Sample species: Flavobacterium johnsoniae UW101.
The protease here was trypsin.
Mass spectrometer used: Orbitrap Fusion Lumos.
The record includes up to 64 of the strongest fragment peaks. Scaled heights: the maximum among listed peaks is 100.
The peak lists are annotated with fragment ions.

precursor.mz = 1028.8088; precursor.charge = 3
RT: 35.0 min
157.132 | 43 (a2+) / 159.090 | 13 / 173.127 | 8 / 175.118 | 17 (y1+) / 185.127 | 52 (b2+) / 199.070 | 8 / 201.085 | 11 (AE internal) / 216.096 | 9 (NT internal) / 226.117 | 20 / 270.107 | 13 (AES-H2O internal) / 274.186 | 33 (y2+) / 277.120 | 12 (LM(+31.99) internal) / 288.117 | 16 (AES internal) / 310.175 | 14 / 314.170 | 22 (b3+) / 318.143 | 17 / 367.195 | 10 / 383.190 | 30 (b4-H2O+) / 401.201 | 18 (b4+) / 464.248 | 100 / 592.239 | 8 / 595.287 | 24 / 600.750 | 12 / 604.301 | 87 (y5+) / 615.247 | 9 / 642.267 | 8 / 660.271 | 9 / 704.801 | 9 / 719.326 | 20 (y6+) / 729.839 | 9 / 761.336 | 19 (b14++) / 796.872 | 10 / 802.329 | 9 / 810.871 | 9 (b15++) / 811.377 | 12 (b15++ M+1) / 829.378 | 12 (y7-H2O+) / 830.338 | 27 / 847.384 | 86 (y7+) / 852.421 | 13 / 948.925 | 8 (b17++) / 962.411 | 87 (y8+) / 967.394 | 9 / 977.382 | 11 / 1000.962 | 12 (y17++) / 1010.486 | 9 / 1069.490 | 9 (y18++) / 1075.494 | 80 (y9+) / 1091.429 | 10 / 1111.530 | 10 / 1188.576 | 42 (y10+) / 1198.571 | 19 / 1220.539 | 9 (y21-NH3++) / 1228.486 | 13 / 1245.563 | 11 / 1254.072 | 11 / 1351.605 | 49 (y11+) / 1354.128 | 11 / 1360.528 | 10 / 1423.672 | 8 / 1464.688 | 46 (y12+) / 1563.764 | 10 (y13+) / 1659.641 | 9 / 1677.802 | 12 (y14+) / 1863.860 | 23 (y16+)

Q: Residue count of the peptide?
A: Number of residues: 27.

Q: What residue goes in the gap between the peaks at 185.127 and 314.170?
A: It works out to 129.043, which fits glutamate (E) (residue mass 129.043).

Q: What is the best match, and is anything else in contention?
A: LAESINTAM(+15.99)HHGENVLM(+31.99)ILDQDSNEVR
Estimated probability: 90%
Also possible: -

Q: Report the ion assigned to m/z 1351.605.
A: The annotation at m/z 1351.605 is y11+, which stands for the last 11 residues (MILDQDSNEVR), charge 1+.

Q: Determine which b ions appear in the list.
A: b2, b3, b4, b14, b15 and b17.

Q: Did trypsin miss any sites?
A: Zero.

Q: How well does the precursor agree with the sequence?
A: The calculated m/z comes out at 1028.8169, for an error of -7.9 ppm.